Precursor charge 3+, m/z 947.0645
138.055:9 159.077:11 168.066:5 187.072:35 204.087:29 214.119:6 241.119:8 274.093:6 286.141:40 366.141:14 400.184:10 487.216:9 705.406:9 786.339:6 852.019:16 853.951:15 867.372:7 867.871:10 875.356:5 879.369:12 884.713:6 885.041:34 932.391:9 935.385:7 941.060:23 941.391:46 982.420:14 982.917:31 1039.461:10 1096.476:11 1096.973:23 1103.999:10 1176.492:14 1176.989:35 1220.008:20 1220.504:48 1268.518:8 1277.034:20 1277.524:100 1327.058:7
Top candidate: DAVNSC[+57.0215]DITEYC[+57.0215]TGDSGQ[+0.9840]C[+57.0215]PPNLHK, 80%
Observed mass: 2838.172 Da
Peak assignments:
1277.524,y22++
1220.504,y21++
941.391,precursor-NH3+++
286.141,b3
187.072,b2
1176.989,y20++
885.041,y23+++
982.917,y17++
941.060,precursor-H2O+++
1096.973,y19++
852.019,y22+++
159.077,a2
867.871,y15++
400.184,b4
1039.461,y18++
705.406,y6
487.216,b5
932.391,y16++
1268.518,b11
1327.058,y23++
786.339,y14++
214.119,int VN
875.356,b8

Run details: Sample conditions: organism: Mus musculus; material: brain; treatment: untreated; extract: MAX glycopeptide enrichment. Proteins were proteolysed with trypsin. Run on Orbitrap Fusion Lumos, fragmented with HCD.